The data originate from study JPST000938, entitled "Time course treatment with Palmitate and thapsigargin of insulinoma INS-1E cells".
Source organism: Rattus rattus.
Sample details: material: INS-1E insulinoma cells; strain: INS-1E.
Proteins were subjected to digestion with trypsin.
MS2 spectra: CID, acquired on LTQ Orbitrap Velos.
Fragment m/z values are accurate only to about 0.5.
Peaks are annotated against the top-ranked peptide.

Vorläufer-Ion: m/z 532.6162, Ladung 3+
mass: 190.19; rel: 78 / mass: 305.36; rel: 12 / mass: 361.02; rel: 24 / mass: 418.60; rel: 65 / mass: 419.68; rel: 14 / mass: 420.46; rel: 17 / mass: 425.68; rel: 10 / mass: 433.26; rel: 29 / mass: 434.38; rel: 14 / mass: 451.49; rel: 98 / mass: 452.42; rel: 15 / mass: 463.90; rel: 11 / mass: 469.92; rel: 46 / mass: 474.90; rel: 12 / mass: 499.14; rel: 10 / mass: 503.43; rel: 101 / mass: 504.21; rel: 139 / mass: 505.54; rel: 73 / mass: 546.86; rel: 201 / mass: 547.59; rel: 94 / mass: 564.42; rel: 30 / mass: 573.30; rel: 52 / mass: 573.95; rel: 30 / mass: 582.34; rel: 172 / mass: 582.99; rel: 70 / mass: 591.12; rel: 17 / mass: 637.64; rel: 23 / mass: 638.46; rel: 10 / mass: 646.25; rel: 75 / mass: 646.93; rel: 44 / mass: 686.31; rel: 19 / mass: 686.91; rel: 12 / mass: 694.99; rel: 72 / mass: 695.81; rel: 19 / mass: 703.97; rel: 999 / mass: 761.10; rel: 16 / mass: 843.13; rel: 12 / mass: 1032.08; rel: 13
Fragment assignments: 451.49 is y1 +K(itraq8), 564.42 is y2 +L, 361.02 is y3 2+ +R, 418.60 is y4 2+ +D, 503.43 is y6 2+ +GL, 546.86 is y7 2+ +S, 582.34 is y8 2+ +A, 703.97 is y10 2+ +DQ, 469.92 is y10 3+, 190.19 is b1 +(ac)-M(ox), 433.26 is b3 +DQ, 504.21 is b4 +A, 637.64 is y9-H2O 2+, 694.99 is y10-H2O 2+, 452.42 is y1 iso1
Rank 1: (ac)-M(ox)DQASGLDRLK(itraq8)
Confidence: 99%
Elemental formula: C59[13C]7H114N19[15N]O23S
Calculated mass: 1594.8292 Da
Precursor error: -1.5 ppm
Bond coverage: 8 of 10
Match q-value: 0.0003
Source protein: Isoform 3 of Voltage-dependent L-type calcium channel subunit beta-2 (Cacnb2, Q8VGC3-3)
Order not shown by the fragments: D2-Q3, G6-L7